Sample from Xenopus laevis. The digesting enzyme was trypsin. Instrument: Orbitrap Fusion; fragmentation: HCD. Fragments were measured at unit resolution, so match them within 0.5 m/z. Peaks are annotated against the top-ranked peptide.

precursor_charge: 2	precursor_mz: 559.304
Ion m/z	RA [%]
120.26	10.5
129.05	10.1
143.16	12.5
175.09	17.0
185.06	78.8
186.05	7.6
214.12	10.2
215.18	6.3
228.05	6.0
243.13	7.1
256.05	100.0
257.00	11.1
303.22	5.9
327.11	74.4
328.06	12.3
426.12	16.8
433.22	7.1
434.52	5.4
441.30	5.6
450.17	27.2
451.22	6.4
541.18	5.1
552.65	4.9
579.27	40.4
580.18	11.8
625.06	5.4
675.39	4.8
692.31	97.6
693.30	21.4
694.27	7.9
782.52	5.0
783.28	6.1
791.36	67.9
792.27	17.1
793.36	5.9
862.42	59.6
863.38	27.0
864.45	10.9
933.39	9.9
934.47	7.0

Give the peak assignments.
175.09 = y1 +R; 303.22 = y2 +Q; 450.17 = y3 +F; 579.27 = y4 +E; 692.31 = y5 +I; 791.36 = y6 +V; 862.42 = y7 +A; 933.39 = y8 +A; 185.06 = b2 +[Acetyl]-AA; 256.05 = b3 +A; 327.11 = b4 +A; 426.12 = b5 +V; 433.22 = y3-NH3; 675.39 = y5-NH3; 228.05 = a3; 451.22 = y3 isotope; 580.18 = y4 isotope; 693.30 = y5 isotope; 792.27 = y6 isotope; 863.38 = y7 isotope; 934.47 = y8 isotope

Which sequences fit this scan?
  [Acetyl]-AAAAVIEFQR, 0.99

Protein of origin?
PCI domain-containing protein (psmd11.L, A0A974BWF1), residues 2 to 11 (other genes whose proteins hold it: 1).